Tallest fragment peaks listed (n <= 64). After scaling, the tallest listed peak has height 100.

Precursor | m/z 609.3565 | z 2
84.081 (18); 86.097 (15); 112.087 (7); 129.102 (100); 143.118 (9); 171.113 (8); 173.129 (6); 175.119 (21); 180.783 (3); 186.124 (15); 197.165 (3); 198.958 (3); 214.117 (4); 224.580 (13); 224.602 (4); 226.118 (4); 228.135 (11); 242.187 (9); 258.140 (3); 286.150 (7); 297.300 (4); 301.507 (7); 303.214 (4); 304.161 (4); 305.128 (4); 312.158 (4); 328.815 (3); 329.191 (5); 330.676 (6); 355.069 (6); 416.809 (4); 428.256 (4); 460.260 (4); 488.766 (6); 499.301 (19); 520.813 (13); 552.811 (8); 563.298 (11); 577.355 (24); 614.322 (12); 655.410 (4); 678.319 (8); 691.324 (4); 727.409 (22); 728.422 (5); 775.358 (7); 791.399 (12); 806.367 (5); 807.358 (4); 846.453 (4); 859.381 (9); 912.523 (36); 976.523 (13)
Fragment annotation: 175.119 y1, 563.298 y5, 678.319 y6, 791.399 y7, 460.260 y8++, 976.523 y9, 488.766 y9++, 552.811 y10++, 242.187 b2, 655.410 b6, 305.128 y2-NH3, 329.191 y3-CH4SO, 499.301 y5-CH4SO, 614.322 y6-CH4SO, 727.409 y7-CH4SO, 428.256 y8-CH4SO++, 912.523 y9-CH4SO, 520.813 y10-CH4SO++, 577.355 parent-CH4SO++, 84.081 immonium K-NH3, 86.097 immonium L/I, 112.087 immonium R-NH3
Top hit: LKGKLDGIAM(+15.99)R
Confidence: very high, 99%
Molecular formula: C52H96N16O15S
Intensity explained: 50%
Protein match: Type I glyceraldehyde-3-phosphate dehydrogenase (gap, A0ABY6I3E6)
Organism: Streptomyces peucetius
Observed mass: 1216.698 Da
Residues whose order the peaks leave open: G7-M10

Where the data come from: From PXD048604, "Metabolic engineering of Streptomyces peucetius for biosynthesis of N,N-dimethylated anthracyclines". This one is from Streptomyces peucetius subsp. caesius. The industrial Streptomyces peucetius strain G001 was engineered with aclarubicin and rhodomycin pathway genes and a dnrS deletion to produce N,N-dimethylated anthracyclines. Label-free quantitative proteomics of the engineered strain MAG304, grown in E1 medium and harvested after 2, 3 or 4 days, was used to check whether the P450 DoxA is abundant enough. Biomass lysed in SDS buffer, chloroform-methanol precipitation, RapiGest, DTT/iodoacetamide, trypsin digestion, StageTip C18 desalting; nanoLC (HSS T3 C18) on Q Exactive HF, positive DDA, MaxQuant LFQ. Protease: trypsin. Fragmentation by HCD; spectra measured on Q Exactive HF.